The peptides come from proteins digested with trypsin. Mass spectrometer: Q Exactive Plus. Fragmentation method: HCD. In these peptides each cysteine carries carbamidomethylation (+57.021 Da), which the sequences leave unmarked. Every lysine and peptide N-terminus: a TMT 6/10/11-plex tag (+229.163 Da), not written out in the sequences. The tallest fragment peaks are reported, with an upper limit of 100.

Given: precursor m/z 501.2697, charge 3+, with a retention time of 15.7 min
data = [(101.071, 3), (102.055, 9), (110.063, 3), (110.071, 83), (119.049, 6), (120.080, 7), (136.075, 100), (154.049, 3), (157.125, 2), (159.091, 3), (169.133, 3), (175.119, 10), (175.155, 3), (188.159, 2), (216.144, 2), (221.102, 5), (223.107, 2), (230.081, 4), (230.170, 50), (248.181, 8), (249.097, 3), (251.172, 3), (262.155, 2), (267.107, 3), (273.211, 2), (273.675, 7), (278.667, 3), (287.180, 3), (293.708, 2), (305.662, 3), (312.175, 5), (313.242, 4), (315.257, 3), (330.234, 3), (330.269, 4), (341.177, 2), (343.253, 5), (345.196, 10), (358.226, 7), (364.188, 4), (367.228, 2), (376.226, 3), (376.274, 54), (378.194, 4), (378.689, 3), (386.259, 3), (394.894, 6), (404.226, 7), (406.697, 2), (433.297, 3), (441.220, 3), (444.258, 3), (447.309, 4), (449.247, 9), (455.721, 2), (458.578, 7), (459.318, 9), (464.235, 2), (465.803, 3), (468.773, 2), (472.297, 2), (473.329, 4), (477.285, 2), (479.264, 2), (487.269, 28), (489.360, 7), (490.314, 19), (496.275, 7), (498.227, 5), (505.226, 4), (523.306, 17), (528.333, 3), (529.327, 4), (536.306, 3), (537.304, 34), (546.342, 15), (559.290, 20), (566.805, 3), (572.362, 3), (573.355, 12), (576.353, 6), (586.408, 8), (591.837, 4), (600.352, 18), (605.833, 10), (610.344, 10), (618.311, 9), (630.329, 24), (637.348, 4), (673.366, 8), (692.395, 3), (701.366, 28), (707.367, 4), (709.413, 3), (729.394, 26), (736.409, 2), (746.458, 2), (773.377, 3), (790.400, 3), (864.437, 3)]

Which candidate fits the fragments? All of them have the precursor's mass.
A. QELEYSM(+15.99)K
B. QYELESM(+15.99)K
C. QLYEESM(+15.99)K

Option A, QELEYSM(+15.99)K.

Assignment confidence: 0.99
Fragment ions:
101.071 → immonium Q
102.055 → immonium E
136.075 → immonium Y
230.170 → whole tag
262.155 → y2^2
330.234 → a1
358.226 → b1
376.274 → y1
378.689 → y4-NH3^2
487.269 → b2
523.306 → y2
546.342 → y3-CH4SO
572.362 → a3
600.352 → b3
610.344 → y3
729.394 → b4